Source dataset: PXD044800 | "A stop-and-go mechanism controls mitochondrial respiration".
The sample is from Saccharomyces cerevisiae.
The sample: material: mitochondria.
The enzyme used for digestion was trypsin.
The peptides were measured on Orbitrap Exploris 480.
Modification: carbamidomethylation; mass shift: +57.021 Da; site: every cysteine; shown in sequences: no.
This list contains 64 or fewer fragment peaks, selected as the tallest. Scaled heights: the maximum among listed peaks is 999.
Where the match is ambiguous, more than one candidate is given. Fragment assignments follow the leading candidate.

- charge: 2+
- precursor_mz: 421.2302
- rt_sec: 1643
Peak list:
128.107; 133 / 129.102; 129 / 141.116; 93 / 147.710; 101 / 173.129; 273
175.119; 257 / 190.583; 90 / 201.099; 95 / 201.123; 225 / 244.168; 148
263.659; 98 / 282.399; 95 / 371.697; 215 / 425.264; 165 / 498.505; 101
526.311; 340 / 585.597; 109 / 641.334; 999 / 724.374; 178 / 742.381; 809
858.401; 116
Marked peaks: {"175.119": "y1", "425.264": "y3", "526.311": "y4", "263.659": "y4^2+", "641.334": "y5", "742.381": "y6", "371.697": "y6^2+", "201.123": "b2", "724.374": "y6-H2O", "173.129": "a2"}
Proposed peptides:
- VTDTLHR	0.99
PTMs: none
Calculated monoisotopic mass: 840.4454 Da
Intensity explained: 75%
Cleavages seen: 5 of 6
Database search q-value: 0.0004
Precursor neutral mass: 840.446 Da
Residues the ladder does not order: L5-H6